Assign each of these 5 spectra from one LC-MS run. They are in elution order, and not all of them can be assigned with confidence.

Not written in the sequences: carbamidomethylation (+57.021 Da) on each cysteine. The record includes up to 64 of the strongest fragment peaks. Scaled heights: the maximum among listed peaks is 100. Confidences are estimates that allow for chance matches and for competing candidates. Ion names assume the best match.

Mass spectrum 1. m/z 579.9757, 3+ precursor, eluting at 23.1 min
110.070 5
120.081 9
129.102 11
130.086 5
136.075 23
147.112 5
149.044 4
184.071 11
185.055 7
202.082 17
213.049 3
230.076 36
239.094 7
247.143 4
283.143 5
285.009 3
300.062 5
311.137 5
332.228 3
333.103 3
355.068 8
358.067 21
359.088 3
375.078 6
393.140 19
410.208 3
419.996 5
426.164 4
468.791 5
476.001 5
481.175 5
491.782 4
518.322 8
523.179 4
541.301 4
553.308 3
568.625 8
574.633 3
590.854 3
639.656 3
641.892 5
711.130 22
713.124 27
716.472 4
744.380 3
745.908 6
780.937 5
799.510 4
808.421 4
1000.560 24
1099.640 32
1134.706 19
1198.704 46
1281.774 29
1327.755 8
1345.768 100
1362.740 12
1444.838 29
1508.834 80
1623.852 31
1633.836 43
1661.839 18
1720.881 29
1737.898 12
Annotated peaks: 147.112 [y1], 332.228 [y3], 716.472 [y6], 1000.560 [y8], 1099.640 [y9], 1198.704 [y10], 1345.768 [y11], 1508.834 [y12], 1623.852 [y13], 230.076 [b2], 393.140 [b3], 129.102 [y1-H2O], 130.086 [y1-NH3], 799.510 [y7-CH4SO], 1134.706 [y10-CH4SO], 1281.774 [y11-CH4SO], 1444.838 [y12-CH4SO], 213.049 [b2-NH3], 523.179 [b4-NH3], 202.082 [a2], 1737.898 [p], 247.143 [internal FV], 283.143 [internal YF-CO], 311.137 [internal YF], 410.208 [internal YFV], 426.164 [internal DYF], 110.070 [immonium H], 120.081 [immonium F], 136.075 [immonium Y]
Possible sequences:
- NDYFVVHM(ox)KQKGKK (confidence 0.99)
Theoretical neutral mass: 1736.9032 Da
Matched intensity: 64%
Precursor neutral mass: 1736.905 Da

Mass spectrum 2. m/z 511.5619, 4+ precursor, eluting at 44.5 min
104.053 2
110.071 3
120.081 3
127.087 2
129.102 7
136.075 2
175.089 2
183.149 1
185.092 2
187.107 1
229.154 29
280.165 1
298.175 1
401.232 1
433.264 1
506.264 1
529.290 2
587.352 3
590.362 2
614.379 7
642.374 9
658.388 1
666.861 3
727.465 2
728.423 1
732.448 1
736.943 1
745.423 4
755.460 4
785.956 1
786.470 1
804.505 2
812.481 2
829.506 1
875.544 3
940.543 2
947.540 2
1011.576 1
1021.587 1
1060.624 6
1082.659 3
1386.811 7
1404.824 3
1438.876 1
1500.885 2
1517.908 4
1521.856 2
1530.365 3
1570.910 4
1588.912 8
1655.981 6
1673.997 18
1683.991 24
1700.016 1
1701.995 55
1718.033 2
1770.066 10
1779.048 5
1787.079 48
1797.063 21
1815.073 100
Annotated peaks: 229.154 [y2], 401.232 [b3], 529.290 [b4], 642.374 [b5], 755.460 [b6], 812.481 [b7], 940.543 [b8], 1011.576 [b9], 1404.824 [b12], 1588.912 [b14], 1701.995 [b15], 1815.073 [b16], 1386.811 [b12-H2O], 1570.910 [b14-H2O], 785.956 [b14-H2O²⁺], 1683.991 [b15-H2O], 1797.063 [b16-H2O], 614.379 [a5], 727.465 [a6], 1673.997 [a15], 1787.079 [a16], 185.092 [internal PS], 280.165 [internal PSL-H2O], 298.175 [internal PSL], 104.053 [immonium M], 110.071 [immonium H]
Possible sequences:
- MLRQIIGQAKKHPSLIPL (confidence 0.99)
Theoretical neutral mass: 2042.2187 Da
Matched intensity: 80%
Precursor neutral mass: 2042.218 Da

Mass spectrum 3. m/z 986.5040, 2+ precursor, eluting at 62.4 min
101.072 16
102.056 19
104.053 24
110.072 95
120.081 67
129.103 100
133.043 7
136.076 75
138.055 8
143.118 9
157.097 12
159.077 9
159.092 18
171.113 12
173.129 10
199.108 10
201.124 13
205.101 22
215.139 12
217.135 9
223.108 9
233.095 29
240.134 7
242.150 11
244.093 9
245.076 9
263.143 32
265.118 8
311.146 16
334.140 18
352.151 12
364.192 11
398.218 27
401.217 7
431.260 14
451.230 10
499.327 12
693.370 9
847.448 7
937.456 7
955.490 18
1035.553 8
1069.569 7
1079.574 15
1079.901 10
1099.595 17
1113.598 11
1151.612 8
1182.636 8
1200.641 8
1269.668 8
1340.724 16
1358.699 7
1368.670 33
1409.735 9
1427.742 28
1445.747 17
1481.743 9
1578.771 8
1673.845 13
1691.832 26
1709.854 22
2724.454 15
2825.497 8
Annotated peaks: 263.143 [y2], 364.192 [y3], 499.327 [b5], 1099.595 [b11], 1200.641 [b12], 1358.699 [b14], 1445.747 [b15], 1709.854 [b17], 199.108 [b2-NH3], 1182.636 [b12-H2O], 1269.668 [b13-H2O], 1340.724 [b14-H2O], 1427.742 [b15-H2O], 1691.832 [b17-H2O], 334.140 [internal SYT-H2O], 352.151 [internal SYT], 104.053 [immonium M], 136.076 [immonium Y]
Possible sequences:
- SKLGISGDIDLTSASYTMI (confidence 0.90)
Theoretical neutral mass: 1970.9871 Da
Matched intensity: 31%
Precursor neutral mass: 1970.993 Da

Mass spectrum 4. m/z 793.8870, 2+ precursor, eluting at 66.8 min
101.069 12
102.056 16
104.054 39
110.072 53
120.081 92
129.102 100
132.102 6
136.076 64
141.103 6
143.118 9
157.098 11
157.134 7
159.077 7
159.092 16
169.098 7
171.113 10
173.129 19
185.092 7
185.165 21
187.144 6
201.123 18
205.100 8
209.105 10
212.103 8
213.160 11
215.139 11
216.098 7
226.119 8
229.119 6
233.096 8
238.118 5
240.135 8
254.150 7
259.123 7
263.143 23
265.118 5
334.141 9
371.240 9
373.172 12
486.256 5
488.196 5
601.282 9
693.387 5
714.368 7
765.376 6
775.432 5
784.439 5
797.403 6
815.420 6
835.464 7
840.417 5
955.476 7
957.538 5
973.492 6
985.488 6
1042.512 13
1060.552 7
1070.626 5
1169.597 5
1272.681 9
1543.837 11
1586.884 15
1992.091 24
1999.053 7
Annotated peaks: 132.102 [y1], 263.143 [y2], 201.123 [b2], 373.172 [b4], 486.256 [b5], 601.282 [b6], 714.368 [b7], 815.420 [b8], 973.492 [b10], 240.135 [b3-H2O], 797.403 [b8-H2O], 955.476 [b10-H2O], 1042.512 [b11-H2O], 173.129 [a2], 104.054 [immonium M], 136.076 [immonium Y]
Possible sequences:
- ISGDIDLTSASYTMI (confidence 0.99)
Theoretical neutral mass: 1585.7545 Da
Matched intensity: 28%
Precursor neutral mass: 1585.759 Da

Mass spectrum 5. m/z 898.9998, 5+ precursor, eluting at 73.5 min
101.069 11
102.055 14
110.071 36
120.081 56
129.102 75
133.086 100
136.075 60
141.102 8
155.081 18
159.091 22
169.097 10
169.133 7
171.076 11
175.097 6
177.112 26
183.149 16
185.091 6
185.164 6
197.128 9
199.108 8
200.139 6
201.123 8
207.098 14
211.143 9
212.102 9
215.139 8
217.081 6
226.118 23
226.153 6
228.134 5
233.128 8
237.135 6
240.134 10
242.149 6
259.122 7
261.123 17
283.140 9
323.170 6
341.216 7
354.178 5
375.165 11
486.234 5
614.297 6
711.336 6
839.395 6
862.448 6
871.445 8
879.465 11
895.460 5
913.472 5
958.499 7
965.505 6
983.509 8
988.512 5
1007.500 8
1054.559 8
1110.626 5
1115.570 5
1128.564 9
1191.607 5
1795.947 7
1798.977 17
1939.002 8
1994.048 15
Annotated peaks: no ion series assigned
Possible sequences: no confident match
Precursor neutral mass: 4489.963 Da

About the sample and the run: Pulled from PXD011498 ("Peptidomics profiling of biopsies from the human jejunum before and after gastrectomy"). The biological material was derived from Homo sapiens. Biopsies were homogenised in 6 M guanidine HCl, proteins were precipitated with 80% acetonitrile, and peptides were cleaned by HLB micro-elution SPE, then reduced and alkylated. Nano/normal-flow LC-MS/MS ran on a Q Exactive Plus with data-dependent acquisition; peptides were identified in Peaks. Conditions of this sample: material: jejunum biopsy tissue; extract: peptides, guanidine HCl homogenate, acetonitrile precipitation, HLB solid phase extraction, reduced and alkylated. Take into account that no protease digestion was applied to these peptides.